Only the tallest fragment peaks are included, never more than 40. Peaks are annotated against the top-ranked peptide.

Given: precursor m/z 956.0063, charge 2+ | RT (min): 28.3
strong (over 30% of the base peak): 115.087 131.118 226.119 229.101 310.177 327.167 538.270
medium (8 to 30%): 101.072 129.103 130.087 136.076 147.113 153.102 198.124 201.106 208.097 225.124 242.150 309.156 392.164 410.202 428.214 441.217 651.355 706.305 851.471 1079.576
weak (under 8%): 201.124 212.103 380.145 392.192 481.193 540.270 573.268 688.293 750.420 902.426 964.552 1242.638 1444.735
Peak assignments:
y1	147.113
y2	310.177
y3	441.217
y4	538.270
y5	651.355
y6	750.420
y7	851.471
y8	964.552
y9	1079.576
y10	1242.638
y12	1444.735
b2	242.150
y1-H2O	129.103
y1-NH3	130.087
b2-NH3	225.124
internal-QP-CO	198.124
internal-PM-CO	201.106
internal-TV	201.124
internal-QP	226.119
internal-PM	229.101
internal-PQT-H2O	309.156
internal-PQT	327.167
internal-TYD	380.145
internal-PMY	392.164
internal-PQTT	428.214
internal-TTYD	481.193
internal-PQTTYD	706.305
imm. Q	101.072
imm. Y	136.076
Peptide: LQPQTTYDITVLPMYK, confident
PTMs: none
Matched intensity: 78%
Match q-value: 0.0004
Protein: Collagen alpha-1(XII) chain (Col12a1, Q60847)
Location: 1055-1070
Precursor neutral mass: 1909.998 Da

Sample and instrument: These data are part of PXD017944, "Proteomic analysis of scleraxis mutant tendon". The material is from Mus musculus. Proteins were proteolysed with trypsin. Which instrument? Q Exactive.